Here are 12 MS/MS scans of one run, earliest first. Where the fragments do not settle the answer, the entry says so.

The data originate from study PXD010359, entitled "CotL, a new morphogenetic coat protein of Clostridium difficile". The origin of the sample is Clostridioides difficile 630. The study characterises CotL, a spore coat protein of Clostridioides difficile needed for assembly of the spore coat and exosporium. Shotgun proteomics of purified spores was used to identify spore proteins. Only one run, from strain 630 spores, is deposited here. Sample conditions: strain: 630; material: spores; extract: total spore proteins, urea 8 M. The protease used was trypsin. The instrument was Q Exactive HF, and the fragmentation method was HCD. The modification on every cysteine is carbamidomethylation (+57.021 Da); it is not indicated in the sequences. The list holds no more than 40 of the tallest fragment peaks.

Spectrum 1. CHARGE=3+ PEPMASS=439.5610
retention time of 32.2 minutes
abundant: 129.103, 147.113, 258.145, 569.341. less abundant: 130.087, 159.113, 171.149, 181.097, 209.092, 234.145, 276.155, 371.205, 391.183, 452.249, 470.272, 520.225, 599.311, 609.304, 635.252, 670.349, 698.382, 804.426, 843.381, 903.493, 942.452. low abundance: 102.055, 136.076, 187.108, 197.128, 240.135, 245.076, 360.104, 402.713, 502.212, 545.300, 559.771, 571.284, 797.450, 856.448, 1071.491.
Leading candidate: VVRVDIDEDEK
Confidence: near certain
Competing matches: none close
Modifications: none
Formula: C55H93N15O22
Explained intensity: 60%
Annotated peaks: y1 +K (147.113); y2 +E (276.155); y3 +D (391.183); y4 +E (520.225); y5 +D (635.252); y9++ (559.771); y10++ +V (609.304); b5 (569.341); b7 +ID (797.450); y1-H2O (129.103); y1-NH3 (130.087); y2-H2O (258.145); y4-H2O (502.212); a2 (171.149); internal-DE (245.076); internal-DED (360.104); internal-RVD (371.205); internal-VRVD (470.272); immonium E (102.055)

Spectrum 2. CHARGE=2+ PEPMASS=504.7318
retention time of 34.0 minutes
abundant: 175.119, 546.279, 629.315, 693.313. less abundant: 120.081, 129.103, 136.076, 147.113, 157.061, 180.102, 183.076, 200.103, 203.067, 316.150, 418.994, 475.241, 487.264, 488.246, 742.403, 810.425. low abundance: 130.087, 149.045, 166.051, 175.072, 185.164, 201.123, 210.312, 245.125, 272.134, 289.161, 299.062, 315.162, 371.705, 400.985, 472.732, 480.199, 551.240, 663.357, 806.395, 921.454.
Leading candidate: SDIM[Oxidation]AWNR
Confidence: near certain
Competing matches: none close
Modifications: oxidation on M4
Formula: C42H65N13O14S
Explained intensity: 48%
Annotated peaks: y1 +R (175.119); y2 +N (289.161); y3 +W (475.241); y4 +A (546.279); y5 +M[Oxidation] (693.313); y6 +I (806.395); b2 +SD (203.067); b3 +I (316.150); y2-NH3 (272.134); y5-CH4SO (629.315); y6-CH4SO (742.403); a2 (175.072); p-CH4SO++ (472.732)

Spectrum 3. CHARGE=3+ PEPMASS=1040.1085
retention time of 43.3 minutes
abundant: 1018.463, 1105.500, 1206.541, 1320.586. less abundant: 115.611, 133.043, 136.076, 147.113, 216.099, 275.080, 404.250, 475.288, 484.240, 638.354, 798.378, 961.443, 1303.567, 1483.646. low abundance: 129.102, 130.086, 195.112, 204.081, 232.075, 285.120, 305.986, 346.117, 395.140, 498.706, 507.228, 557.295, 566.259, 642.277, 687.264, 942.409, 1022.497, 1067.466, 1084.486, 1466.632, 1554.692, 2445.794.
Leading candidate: M[Oxidation]K[Acetyl]NNNLNCAATNCAYNTSGYCYAGSIK
Confidence: likely
Competing matches: [Acetyl]-M[Oxidation]KNNNLNCAATNCAYNTSGYCYAGSIK [long shot]
Annotated peaks (best match): y1 +K (147.113); y4 +GSI (404.250); y5 +A (475.288); y6 +Y (638.354); y7 +C (798.378); y8 +Y (961.443); y9 +G (1018.463); y10 +S (1105.500); y11 +T (1206.541); y12 +N (1320.586); y13 +Y (1483.646); y14 +A (1554.692); y1-H2O (129.102); y1-NH3 (130.086); y12-NH3 (1303.567); y13-NH3 (1466.632); b5-H2O (642.277); internal-CA-CO (204.081); internal-TN (216.099); internal-CA (232.075); internal-NC (275.080); internal-NCA (346.117); internal-CAY (395.140); immonium C(cam) (133.043); immonium Y (136.076)

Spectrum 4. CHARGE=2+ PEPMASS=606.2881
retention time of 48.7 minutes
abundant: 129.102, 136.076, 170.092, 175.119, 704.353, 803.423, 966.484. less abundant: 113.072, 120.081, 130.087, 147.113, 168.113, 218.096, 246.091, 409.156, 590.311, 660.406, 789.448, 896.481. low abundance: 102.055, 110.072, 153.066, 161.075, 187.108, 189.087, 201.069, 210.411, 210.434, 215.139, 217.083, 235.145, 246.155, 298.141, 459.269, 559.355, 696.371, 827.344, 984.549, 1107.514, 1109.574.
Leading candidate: NMYVNMNVAR
Confidence: near certain
Competing matches: none close
Modifications: none
Formula: C50H82N16O15S2
Explained intensity: 50%
Annotated peaks: y1 +R (175.119); y2 +A (246.155); y4 +NV (459.269); y5 +M (590.311); y6 +N (704.353); y7 +V (803.423); y8 +Y (966.484); b2 +NM (246.091); b3 +Y (409.156); a2 (218.096); immonium Y (136.076)

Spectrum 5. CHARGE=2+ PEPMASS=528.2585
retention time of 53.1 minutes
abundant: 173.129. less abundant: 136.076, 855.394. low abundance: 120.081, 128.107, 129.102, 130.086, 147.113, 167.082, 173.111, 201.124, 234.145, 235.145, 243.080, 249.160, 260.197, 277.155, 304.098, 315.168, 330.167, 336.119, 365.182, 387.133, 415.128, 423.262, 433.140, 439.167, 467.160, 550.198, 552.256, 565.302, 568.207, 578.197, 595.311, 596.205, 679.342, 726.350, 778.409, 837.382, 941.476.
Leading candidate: SIEMGDYIK
Confidence: near certain
Competing matches: none close
Modifications: none
Formula: C46H74N10O16S
Explained intensity: 80%
Annotated peaks: y1 +K (147.113); y2 +I (260.197); y3 +Y (423.262); y5 +GD (595.311); y6 +M (726.350); y7 +E (855.394); b2 +SI (201.124); b3 +E (330.167); y1-H2O (129.102); y1-NH3 (130.086); y7-H2O (837.382); a2 (173.129); internal-YI-CO (249.160); internal-YI (277.155); internal-MGD (304.098); internal-GDY (336.119); internal-EMGD (433.140); internal-MGDY (467.160); immonium Y (136.076)

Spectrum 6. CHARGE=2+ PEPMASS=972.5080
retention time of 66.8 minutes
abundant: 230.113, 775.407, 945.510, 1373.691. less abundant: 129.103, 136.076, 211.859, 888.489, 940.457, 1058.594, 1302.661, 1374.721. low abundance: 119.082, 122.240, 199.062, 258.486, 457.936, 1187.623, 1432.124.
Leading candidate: TQIEVADEIGISQAQVSR
Confidence: very likely
Competing matches: none close
Modifications: none
Formula: C81H138N24O31
Explained intensity: 66%
Annotated peaks: y7 (775.407); y8 +I (888.489); y9 +G (945.510); y10 +I (1058.594); y12 +DE (1302.661); y13 +A (1373.691); b2 +TQ (230.113)

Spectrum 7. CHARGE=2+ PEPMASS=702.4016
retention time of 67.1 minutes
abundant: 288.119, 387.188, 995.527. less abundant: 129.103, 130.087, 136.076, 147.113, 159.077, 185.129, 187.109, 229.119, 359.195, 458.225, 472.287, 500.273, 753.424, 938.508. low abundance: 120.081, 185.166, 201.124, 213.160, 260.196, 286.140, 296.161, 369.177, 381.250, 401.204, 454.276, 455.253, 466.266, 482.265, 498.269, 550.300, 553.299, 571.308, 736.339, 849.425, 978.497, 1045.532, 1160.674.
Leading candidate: KDSSMVVALNLVK
Confidence: very likely
Competing matches: none close
Modifications: none
Formula: C61H110N16O19S
Explained intensity: 15%
Annotated peaks: y1 +K (147.113); y11 (1160.674); b10 (1045.532); y1-H2O (129.103); y1-NH3 (130.087); b11-NH3++ (571.308)

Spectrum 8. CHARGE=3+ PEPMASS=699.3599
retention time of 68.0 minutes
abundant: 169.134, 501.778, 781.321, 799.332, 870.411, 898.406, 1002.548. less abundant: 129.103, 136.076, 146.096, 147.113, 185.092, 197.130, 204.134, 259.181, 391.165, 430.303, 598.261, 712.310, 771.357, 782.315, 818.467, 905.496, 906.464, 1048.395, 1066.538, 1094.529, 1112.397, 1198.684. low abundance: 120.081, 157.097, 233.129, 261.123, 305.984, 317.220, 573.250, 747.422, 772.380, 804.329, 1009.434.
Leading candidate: RYYDNSVPVPSATTDLLGK
Confidence: near certain
Competing matches: none close
Modifications: none
Formula: C93H146N24O31
Explained intensity: 83%
Annotated peaks: y1 +K (147.113); y2 +G (204.134); y3 +L (317.220); y4 +L (430.303); y7 +TTD (747.422); y8 +A (818.467); y9 +S (905.496); y10 +P (1002.548); y10++ (501.778); y12 +PV (1198.684); b4 (598.261); b5 +N (712.310); b6 +S (799.332); b7 +V (898.406); b9 +PV (1094.529); y1-H2O (129.103); b6-H2O (781.321); b6-NH3 (782.315); b6-H2O++ (391.165); a7 (870.411); a9 (1066.538); internal-PS-CO (157.097); internal-VP-CO (169.134); internal-PS (185.092); internal-VP (197.130); internal-PSATTD (573.250); immonium Y (136.076)

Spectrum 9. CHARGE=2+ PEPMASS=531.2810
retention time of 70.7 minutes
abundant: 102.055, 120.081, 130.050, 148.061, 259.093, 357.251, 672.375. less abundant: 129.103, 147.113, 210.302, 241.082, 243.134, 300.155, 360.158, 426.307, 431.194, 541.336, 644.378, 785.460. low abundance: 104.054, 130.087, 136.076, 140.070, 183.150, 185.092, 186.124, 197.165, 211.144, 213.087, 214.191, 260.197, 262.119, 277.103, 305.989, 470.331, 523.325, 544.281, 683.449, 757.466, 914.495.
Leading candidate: KLALDMLEE
Confidence: near certain
Competing matches: none close
Modifications: none
Formula: C46H80N10O16S
Explained intensity: 63%
Annotated peaks: y1 +E (148.061); y2 +E (277.103); b4 (426.307); b5 +D (541.336); b6 +M (672.375); b7 +L (785.460); b8 +E (914.495); y1-H2O (130.050); y2-H2O (259.093); b5-H2O (523.325); a2 (214.191); a6 (644.378); a7 (757.466); internal-LE (243.134); internal-ALD (300.155); internal-LDM (360.158); internal-ALDM (431.194); immonium E (102.055); immonium M (104.054)

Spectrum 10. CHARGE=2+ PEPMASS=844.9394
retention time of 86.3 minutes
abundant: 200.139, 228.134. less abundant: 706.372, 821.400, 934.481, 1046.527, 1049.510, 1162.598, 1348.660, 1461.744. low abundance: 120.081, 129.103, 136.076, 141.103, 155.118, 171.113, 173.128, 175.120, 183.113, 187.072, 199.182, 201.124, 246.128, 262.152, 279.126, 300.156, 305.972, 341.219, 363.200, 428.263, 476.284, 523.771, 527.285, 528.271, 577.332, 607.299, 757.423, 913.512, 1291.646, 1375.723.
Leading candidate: NIIGELDLDETLTSR
Confidence: near certain
Competing matches: none close
Modifications: none
Formula: C71H121N19O28
Explained intensity: 79%
Annotated peaks: y1 +R (175.120); y2 +S (262.152); y3 +T (363.200); y4 +L (476.284); y5 +T (577.332); y6 +E (706.372); y7 +D (821.400); y8 +L (934.481); y9 +D (1049.510); y10 +L (1162.598); y11 +E (1291.646); y12 +G (1348.660); y13 +I (1461.744); b2 +NI (228.134); b3 +I (341.219); b5 +GE (527.285); a2 (200.139); internal-IG (171.113); internal-GE (187.072); internal-IGE (300.156)

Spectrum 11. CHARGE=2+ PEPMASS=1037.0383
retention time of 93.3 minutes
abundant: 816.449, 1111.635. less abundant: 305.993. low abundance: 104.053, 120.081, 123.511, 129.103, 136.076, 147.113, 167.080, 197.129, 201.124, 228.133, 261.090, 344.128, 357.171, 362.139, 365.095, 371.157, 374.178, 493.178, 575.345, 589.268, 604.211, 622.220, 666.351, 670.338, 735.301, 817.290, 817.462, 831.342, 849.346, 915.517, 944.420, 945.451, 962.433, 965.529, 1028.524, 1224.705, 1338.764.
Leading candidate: ETMMELNIPVVPGSESVLK
Confidence: near certain
Competing matches: none close
Modifications: none
Formula: C90H153N21O30S2
Explained intensity: 77%
Annotated peaks: y1 +K (147.113); y5 (575.345); y8 +PGS (816.449); y9 +V (915.517); y11 +PV (1111.635); y12 +I (1224.705); y13 +N (1338.764); b3 +ETM (362.139); b4 +M (493.178); b5 +E (622.220); b6 +L (735.301); b7 +N (849.346); b8 +I (962.433); y1-H2O (129.103); b3-H2O (344.128); b5-H2O (604.211); b7-H2O (831.342); b8-H2O (944.420); p-NH3++ (1028.524); internal-PV (197.129); internal-LN (228.133); internal-ME (261.090); internal-PGSE (371.157); immonium M (104.053)

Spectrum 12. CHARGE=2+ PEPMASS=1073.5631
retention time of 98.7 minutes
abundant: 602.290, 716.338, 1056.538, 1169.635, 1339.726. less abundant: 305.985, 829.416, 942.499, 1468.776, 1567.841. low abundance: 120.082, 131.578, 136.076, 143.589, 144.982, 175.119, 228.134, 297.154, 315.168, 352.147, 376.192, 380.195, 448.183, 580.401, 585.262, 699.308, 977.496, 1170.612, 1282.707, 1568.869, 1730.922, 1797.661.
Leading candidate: LNSTYVEGLLNIINPESNR
Confidence: near certain
Competing matches: none close
Modifications: none
Formula: C93H152N26O32
Explained intensity: 84%
Annotated peaks: y1 +R (175.119); y3 +SN (376.192); y5 +PE (602.290); y6 +N (716.338); y7 +I (829.416); y8 +I (942.499); y9 +N (1056.538); y10 +L (1169.635); y11 +L (1282.707); y12 +G (1339.726); y13 +E (1468.776); y14 +V (1567.841); y15 +Y (1730.922); b2 +LN (228.134); b3 +S (315.168); b9 (977.496); y5-NH3 (585.262); y6-NH3 (699.308); b3-H2O (297.154); immonium Y (136.076)